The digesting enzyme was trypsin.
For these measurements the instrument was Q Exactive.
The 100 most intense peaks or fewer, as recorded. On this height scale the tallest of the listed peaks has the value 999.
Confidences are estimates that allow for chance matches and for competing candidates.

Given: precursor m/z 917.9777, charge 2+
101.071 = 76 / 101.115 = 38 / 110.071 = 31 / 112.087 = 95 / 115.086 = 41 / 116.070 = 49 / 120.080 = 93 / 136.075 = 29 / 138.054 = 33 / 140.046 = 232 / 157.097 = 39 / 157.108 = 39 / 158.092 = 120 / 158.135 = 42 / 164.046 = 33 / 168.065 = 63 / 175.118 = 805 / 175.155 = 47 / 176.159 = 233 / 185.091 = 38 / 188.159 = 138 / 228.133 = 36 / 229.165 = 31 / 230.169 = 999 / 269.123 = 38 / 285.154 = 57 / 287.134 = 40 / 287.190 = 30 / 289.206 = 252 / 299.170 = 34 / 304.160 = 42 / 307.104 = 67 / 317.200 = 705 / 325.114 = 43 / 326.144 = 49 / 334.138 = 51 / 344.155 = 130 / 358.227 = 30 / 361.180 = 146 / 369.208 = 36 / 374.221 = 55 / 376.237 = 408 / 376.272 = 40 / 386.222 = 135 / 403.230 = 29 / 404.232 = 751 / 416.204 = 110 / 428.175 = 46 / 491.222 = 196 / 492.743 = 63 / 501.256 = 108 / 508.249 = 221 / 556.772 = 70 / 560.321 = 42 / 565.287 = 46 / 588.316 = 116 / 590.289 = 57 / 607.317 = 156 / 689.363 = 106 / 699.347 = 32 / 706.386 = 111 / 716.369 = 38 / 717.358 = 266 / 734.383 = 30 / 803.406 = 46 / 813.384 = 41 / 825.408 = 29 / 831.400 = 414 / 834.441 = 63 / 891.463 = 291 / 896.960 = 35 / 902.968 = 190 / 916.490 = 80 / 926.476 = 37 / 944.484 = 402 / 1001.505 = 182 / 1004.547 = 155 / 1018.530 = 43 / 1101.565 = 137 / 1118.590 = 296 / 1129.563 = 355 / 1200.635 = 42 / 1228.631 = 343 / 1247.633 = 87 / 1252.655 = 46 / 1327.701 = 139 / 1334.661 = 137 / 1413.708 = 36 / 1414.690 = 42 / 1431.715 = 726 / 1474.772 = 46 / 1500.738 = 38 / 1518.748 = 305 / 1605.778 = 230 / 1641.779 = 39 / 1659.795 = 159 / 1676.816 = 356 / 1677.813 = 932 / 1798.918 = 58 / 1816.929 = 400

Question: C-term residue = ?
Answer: R, arginine.

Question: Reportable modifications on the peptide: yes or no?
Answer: Yes, the peptide has a TMT 6/10/11-plex tag on the N-terminus.

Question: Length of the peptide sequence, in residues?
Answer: It has 15 residues.

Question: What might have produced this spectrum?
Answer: (+229.16)-SSPSENLGQVVFGER (firm)

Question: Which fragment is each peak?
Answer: 101.07 = imm. Q | 112.09 = imm. R-NH3 | 120.08 = imm. F | 157.10 = int(SP-CO) | 157.11 = y1-H2O | 158.09 = y1-NH3 | 175.12 = y1 | 185.09 = int(SP) | 228.13 = int(NL) | 230.17 = intact tag | 285.15 = int(NLG) | 287.13 = y2-NH3 | 289.21 = a1 | 299.17 = int(LGQ) | 304.16 = y2 | 317.20 = b1 | 334.14 = int(FGE) | 344.16 = y3-NH3 | 361.18 = y3 | 376.24 = a2 | 386.22 = b2-H2O | 403.23 = int(VVFG) | 404.23 = b2 | 428.18 = int(PSEN) | 491.22 = y4-NH3 | 508.25 = y4 | 560.32 = a4 | 588.32 = b4 | 590.29 = y5-NH3 | 607.32 = y5 | 689.36 = y6-NH3 | 699.35 = b5-H2O | 706.39 = y6 | 717.36 = b5 | 803.41 = a6 | 813.38 = b6-H2O | 831.40 = b6 | 834.44 = y7 | 891.46 = y8 | 916.49 = a7 | 926.48 = b7-H2O | 944.48 = b7 | 1001.51 = b8 | 1004.55 = y9 | 1101.57 = y10-NH3 | 1118.59 = y10 | 1129.56 = b9 | 1200.64 = a10 | 1228.63 = b10 | 1247.63 = y11 | 1327.70 = b11 | 1334.66 = y12 | 1413.71 = y13-H2O | 1414.69 = y13-NH3 | 1431.72 = y13 | 1474.77 = b12 | 1500.74 = y14-H2O | 1518.75 = y14

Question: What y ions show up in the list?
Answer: y1, y2, y3, y4, y5, y6, y7, y8, y9, y10, y11, y12, y13 and y14.

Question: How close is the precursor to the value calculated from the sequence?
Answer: With a calculated m/z of 917.9785, the error comes to -0.8 ppm.

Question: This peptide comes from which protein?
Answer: Transmembrane 9 superfamily member (NEMVEDRAFT_v1g235286, A7SD51), residues 81 to 95.

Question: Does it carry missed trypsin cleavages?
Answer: The peptide contains none.